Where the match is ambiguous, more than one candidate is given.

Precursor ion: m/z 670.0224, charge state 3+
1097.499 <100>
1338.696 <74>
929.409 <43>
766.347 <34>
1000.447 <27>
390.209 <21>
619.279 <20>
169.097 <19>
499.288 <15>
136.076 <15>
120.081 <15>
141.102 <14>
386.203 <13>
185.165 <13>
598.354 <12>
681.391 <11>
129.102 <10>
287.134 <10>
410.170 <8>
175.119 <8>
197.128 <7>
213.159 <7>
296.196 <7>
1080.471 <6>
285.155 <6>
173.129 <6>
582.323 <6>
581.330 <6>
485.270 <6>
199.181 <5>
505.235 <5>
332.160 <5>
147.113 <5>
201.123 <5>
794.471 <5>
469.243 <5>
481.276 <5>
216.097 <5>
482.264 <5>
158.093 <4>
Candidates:
* IVTNAVITVPAYFNDSQR (0.99)
Mods: none
Elemental formula: C90H142N24O28
Share of listed intensity explained: 78%
Bond coverage: 11 of 17
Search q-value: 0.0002
Species: Apis mellifera
Peaks accounted for:
- 120.081: immonium F
- 136.076: immonium Y
- 141.102: PA-CO internal
- 158.093: y1-NH3
- 169.097: PA internal
- 173.129: VT-CO internal
- 175.119: y1
- 185.165: a2
- 197.128: VP internal
- 201.123: VT internal
- 213.159: b2
- 216.097: TN internal
- 285.155: NAV internal
- 287.134: TNA internal
- 296.196: b3-H2O
- 332.160: PAY internal
- 386.203: VTNA internal
- 390.209: y3
- 481.276: b5-H2O
- 482.264: b5-NH3
- 499.288: b5
- 505.235: y4
- 581.330: b6-NH3
- 598.354: b6
- 619.279: y5
- 766.347: y6
- 794.471: b8-H2O
- 929.409: y7
- 1000.447: y8
- 1080.471: y9-NH3
- 1097.499: y9

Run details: Source species: Apis mellifera. Proteins were proteolysed with trypsin. MS/MS acquired on Q Exactive.